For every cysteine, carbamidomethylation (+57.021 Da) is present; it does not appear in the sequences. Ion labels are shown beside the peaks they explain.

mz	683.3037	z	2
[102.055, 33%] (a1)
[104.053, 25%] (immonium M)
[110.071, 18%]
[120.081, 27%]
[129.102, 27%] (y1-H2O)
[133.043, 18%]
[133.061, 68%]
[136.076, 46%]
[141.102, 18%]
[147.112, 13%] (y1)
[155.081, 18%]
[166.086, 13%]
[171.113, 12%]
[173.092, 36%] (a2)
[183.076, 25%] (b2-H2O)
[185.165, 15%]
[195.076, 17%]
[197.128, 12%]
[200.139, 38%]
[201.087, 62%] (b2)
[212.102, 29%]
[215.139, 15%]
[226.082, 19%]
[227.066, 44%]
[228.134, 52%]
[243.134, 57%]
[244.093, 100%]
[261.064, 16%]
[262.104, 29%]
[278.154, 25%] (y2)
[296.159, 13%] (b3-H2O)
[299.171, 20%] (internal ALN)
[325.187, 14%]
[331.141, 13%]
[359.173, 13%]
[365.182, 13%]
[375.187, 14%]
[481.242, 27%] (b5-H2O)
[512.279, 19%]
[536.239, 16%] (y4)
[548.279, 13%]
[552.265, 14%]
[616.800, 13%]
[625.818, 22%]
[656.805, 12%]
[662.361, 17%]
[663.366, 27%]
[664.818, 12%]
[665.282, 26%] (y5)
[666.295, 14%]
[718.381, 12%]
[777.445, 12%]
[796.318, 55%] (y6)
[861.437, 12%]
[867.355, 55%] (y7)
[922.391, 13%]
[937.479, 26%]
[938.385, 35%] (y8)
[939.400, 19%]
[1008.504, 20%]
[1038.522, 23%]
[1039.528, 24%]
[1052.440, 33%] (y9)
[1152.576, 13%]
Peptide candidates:
* EALNAAMEEEMK (99%)
Modifications: none
Chemical formula: C55H92N14O22S2
Theoretical neutral mass: 1364.5952 Da
Matched intensity: 33%
Bonds covered: 9 of 11
Source protein: Pyruvate dehydrogenase E1 component subunit beta (NEMVEDRAFT_v1g236978, A7S6S9)
Position in protein: 41-52

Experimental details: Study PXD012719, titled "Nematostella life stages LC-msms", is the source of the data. Taxon: Nematostella vectensis. The protein sample was treated with trypsin for digestion. Spectra were acquired by HCD fragmentation; the instrument was Q Exactive.